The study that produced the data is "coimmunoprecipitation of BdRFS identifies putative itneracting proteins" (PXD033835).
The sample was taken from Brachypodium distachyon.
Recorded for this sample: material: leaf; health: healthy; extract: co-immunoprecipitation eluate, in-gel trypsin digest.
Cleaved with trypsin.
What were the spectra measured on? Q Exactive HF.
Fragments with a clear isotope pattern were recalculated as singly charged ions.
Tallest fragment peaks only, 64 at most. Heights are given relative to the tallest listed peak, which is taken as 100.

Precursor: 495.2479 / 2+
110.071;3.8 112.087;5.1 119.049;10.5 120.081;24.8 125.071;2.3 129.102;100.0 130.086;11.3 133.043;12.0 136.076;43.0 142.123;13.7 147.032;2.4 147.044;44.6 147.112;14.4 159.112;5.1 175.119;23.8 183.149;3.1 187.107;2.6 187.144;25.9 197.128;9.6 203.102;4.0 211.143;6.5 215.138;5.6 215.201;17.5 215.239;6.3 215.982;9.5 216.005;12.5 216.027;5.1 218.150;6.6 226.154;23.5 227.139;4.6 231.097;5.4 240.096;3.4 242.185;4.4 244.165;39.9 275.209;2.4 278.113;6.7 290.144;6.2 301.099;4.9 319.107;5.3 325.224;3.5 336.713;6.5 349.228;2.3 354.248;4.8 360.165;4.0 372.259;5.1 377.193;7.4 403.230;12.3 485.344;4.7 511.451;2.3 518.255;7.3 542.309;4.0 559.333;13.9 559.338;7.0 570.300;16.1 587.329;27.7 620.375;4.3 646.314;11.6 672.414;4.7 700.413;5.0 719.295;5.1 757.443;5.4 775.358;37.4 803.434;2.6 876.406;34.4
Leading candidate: ITEQDIDR
Assignment confidence: 99%
Not ruled out: none found
Precursor mass error: -1.3 ppm
Share of listed intensity explained: 23%
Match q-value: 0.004
Taxon: Brachypodium distachyon
Measured neutral mass: 988.481 Da
Residues the ladder does not order: none
Identified fragments:
775.358 y6
876.406 y7
187.144 a2
175.119 y1
403.230 y3
646.314 y5
197.128 b2-H2O
518.255 y4
290.144 y2
215.138 b2
112.087 immonium R-NH3